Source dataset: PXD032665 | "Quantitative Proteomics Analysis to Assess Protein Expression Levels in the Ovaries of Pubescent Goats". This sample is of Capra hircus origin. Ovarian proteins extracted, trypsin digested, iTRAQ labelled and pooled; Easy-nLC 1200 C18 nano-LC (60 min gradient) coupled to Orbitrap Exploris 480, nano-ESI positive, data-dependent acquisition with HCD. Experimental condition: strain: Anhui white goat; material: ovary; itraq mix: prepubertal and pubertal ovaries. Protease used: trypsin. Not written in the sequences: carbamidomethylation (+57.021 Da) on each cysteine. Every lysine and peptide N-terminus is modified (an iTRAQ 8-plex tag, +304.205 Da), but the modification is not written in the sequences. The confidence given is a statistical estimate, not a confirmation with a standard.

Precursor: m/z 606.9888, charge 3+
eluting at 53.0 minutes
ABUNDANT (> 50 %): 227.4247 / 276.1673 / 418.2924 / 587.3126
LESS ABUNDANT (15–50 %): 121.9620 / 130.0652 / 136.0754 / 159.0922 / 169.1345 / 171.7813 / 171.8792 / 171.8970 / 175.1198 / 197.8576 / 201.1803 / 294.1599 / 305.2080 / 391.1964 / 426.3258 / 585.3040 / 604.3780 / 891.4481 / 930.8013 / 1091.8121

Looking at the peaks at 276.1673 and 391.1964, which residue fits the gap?
Spacing 115.0291 -> aspartate (D), residue mass 115.0269.

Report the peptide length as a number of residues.
Residue count: 13.

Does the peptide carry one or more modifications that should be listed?
No modification to report.

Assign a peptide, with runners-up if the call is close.
* LWDDGIIDPVDTR (0.99)

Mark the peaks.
{"159.0922": "W immonium", "175.1198": "y1", "276.1673": "y2", "294.1599": "y5²⁺", "391.1964": "y3", "418.2924": "b1", "587.3126": "y5", "604.3780": "b2", "891.4481": "b5"}

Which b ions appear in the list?
b1, b2 and b5.

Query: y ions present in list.
y1, y2, y3 and y5.

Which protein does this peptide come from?
Methylcrotonoyl-CoA carboxylase beta chain, mitochondrial (MCCC2, A0A452FSB8), residues 526 to 538; it is shared, with other genes numbering 2.